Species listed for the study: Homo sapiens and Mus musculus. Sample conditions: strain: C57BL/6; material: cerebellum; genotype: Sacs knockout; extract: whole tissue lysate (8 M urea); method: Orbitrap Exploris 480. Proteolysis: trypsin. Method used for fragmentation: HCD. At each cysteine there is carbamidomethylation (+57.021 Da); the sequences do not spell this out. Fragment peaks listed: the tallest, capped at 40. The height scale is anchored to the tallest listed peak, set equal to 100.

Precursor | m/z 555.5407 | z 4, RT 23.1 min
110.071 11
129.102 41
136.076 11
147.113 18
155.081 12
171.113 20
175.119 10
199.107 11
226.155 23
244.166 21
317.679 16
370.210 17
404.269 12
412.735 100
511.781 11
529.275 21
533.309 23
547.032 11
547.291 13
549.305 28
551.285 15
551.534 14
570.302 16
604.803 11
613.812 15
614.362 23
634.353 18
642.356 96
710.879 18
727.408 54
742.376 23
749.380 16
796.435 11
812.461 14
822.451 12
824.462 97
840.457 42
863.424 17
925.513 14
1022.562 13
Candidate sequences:
1) QDGPLPKPHSVSLNDTETRK: 0.90
Modifications: none
Protein match: Vesicle-associated membrane protein-associated protein A (Vapa, Q9WV55)
Peak identities: y1-H2O (129.102), y4 (533.309), y13++ (742.376), b10++ (529.275), y5 (634.353), y1 (147.113), y7 (863.424), y15+++ (570.302), y6 (749.380), y5++ (317.679), b12-NH3++ (613.812), parent-NH3++++ (551.285), parent-NH3++++ isotope (551.534), imm H (110.071)
Looks chimeric with: SRTPSLPTPPTREPK (3+), giving y2 (244.166), b6 (642.356), y6 (727.408), y7 (824.462), b8 (840.457), y8 (925.513), y9 (1022.562)